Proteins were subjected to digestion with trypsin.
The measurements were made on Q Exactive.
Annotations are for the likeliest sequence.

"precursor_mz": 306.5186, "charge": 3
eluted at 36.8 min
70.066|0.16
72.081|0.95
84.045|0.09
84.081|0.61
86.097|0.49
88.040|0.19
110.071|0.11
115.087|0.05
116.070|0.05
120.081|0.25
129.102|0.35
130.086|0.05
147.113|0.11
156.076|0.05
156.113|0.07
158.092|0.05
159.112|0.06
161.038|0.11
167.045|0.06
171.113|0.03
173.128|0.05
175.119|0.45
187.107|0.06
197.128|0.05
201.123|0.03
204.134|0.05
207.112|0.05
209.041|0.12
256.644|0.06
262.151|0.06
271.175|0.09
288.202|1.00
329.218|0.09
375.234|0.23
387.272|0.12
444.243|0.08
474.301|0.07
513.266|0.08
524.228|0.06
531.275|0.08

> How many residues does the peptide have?
8 residues long.

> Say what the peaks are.
72.081: V immonium | 84.081: K-NH3 immonium | 86.097: L/I immonium | 88.040: D immonium | 158.092: y1-NH3 | 159.112: SV-CO internal | 173.128: TV-CO internal | 175.119: y1 | 187.107: SV internal | 201.123: TV internal | 271.175: y2-NH3 | 288.202: y2 | 329.218: b3 | 387.272: y3 | 444.243: b4 | 474.301: y4 | 513.266: b5-H2O | 531.275: b5

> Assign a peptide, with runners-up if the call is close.
KTVDSVIR (confidence 99%)